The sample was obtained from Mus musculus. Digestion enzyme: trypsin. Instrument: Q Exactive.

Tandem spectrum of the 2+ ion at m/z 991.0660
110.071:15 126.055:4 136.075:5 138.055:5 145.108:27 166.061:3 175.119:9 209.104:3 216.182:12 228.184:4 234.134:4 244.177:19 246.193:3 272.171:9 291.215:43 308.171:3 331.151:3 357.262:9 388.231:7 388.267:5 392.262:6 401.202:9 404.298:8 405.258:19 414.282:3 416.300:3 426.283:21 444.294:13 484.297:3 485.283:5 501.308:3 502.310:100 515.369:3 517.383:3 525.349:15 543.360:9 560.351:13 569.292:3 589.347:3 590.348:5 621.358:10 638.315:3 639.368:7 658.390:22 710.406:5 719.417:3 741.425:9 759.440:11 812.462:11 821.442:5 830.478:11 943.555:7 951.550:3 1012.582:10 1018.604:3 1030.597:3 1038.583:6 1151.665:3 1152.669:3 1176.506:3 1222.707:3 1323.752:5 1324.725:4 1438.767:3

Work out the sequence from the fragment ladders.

From precursor m/z 991.0660 and charge 2+, the neutral mass comes to 1980.117 Da.

The y ions, taken from the C-terminus, build up from water plus a proton (19.018):
y1 291.215: +272.197 = K(+144.10)
y2 405.258: +114.043 = N
y3 502.310: +97.052 = P
y4 639.368: +137.058 = H
y5 710.406: +71.038 = A
y7 951.550: +241.144 = a gap consistent with L/I + Q
y8 1038.583: +87.033 = S
y9 1151.665: +113.082 = L/I
y10 1222.707: +71.042 = A
y11 1323.752: +101.045 = T
y12 1438.767: +115.015 = D
MH+ exceeds the last y ion by 542.36, corresponding to a stretch of undetermined residues

b series, read from the N-terminus, beginning at a proton (1.007):
b1 244.177: +243.170 = V with the terminal +144.10
b2 357.262: +113.085 = L/I
b3 444.294: +87.032 = S
b4 543.360: +99.066 = V
b5 658.390: +115.030 = D
b6 759.440: +101.050 = T
b7 830.478: +71.038 = A
b8 943.555: +113.077 = L/I
b9 1030.597: +87.042 = S

So far the sequence reads (itraq4)-VLSVDTALS[241.144 Da]AHPNK(itraq4), with masses in place of the unread parts. Each L may be isoleucine.

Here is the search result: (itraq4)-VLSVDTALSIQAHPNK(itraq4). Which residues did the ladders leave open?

- IQ: calculated 241.143, observed 241.144
The whole peptide comes to 1980.125 Da, against 1980.117 measured.

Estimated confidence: 99%
Fragment annotation:
502.310,y3+
291.215,y1+
145.108,tag ion
658.390,b5+
426.283,b3-H2O+
244.177,b1+
405.258,y2+
525.349,b4-H2O+
110.071,Imm-H
444.294,b3+
216.182,a1+
830.478,b7+
812.462,b7-H2O+
759.440,b6+
1012.582,b9-H2O+
621.358,y4-H2O+
357.262,b2+
741.425,b6-H2O+
401.202,int DTAL
543.360,b4+
388.231,y2-NH3+
943.555,b8+
639.368,y4+
1038.583,y8+
821.442,y6-NH3+
1323.752,y11+
710.406,y5+
485.283,y3-NH3+
1030.597,b9+
1152.669,y9+ isotope
515.369,a4+
484.297,y3-H2O+
209.104,int AH
951.550,y7+
1222.707,y10+
416.300,a3+
1151.665,y9+
1438.767,y12+